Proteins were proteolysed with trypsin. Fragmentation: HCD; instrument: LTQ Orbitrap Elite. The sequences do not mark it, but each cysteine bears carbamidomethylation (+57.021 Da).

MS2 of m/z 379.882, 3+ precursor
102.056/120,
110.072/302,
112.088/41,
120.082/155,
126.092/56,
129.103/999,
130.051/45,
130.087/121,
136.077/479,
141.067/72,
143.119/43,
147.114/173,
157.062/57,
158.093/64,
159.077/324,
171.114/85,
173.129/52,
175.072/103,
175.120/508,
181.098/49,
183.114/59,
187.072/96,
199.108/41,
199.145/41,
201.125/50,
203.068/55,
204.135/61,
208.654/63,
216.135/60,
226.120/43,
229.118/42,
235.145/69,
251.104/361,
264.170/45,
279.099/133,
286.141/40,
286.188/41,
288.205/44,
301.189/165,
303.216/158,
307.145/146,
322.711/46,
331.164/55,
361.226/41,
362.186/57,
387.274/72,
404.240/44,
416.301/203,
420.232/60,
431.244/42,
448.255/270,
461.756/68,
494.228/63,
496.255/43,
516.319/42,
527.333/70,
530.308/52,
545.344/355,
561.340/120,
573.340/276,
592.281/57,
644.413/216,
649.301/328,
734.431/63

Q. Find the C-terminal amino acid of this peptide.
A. Arginine (R)

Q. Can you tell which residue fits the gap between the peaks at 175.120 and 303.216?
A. Delta = 128.096; match: lysine (K) (residue mass 128.095).

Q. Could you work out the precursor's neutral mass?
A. 1136.624 Da, from (m/z − 1.00728) × 3.

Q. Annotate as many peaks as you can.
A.
102.06  imm(E)
112.09  imm(R-NH3)
136.08  imm(Y)
158.09  y1-NH3
175.12  y1
199.11  b2-NH3
208.65  y3(2+)
216.14  b2
264.17  y4-H2O(2+)
286.19  y2-NH3
303.22  y2
322.71  y5(2+)
331.16  b3
404.24  y6(2+)
416.30  y3
461.76  y7(2+)
494.23  b4
527.33  y4-H2O
545.34  y4
644.41  y5

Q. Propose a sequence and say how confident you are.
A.
* SKDYVELKR - firm

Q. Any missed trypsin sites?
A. 2 skipped, after K2 and K8.

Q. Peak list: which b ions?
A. b2, b3 and b4.